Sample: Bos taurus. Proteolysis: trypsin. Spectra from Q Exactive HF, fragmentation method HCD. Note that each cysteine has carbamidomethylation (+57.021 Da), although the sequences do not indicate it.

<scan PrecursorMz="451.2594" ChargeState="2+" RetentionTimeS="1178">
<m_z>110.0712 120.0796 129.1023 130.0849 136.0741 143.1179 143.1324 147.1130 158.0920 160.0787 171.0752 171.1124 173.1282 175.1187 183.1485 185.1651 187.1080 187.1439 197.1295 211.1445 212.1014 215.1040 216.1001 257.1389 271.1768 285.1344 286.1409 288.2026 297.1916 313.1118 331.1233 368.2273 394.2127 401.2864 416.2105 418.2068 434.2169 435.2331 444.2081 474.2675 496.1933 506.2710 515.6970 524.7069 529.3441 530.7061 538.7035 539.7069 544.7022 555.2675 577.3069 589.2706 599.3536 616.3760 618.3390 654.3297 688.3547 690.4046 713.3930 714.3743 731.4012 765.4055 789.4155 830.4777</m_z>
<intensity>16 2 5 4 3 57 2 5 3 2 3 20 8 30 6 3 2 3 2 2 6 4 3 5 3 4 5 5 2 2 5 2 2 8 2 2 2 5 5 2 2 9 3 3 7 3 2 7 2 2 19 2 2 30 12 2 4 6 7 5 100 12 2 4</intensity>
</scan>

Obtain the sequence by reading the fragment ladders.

Converting the precursor at m/z 451.2594 (2+) to neutral mass gives 900.504 Da.

The y series goes from the C-terminus, and its starting value is water plus a proton (19.018):
y1 175.1187: +156.1009 = R
y2 288.2026: +113.0839 = L/I
y3 401.2864: +113.0838 = L/I
y4 529.3441: +128.0577 = Q
y5 616.3760: +87.0319 = S
y6 731.4012: +115.0252 = D
y7 830.4777: +99.0765 = V
Remaining mass between the last y ion and MH+: 71.03 = A

We read the b series from the N-terminus, starting from a proton (1.007):
b2 171.1124: +170.1051 = tentatively A + V, or G + L/I, order unknown
b3 286.1409: +115.0285 = D

Peptide match AVDSQILR; calc. mass 900.503 Da. The masses do not tell L from I, so that choice is not read from the ladders.

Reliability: 99%
Peak labels: y1+ 175.1187 | y2+ 288.2026 | y3+ 401.2864 | y4+ 529.3441 | y5+ 616.3760 | y6+ 731.4012 | y7+ 830.4777 | b2+ 171.1124 | b3+ 286.1409 | y1-NH3+ 158.0920 | y2-NH3+ 271.1768 | y5-NH3+ 599.3536 | y6-H2O+ 713.3930 | y6-NH3+ 714.3743 | a2+ 143.1179 | internal VD-CO 187.1080 | internal VD 215.1040 | internal DSQ-H2O 313.1118 | internal DSQ 331.1233 | internal DSQI 444.2081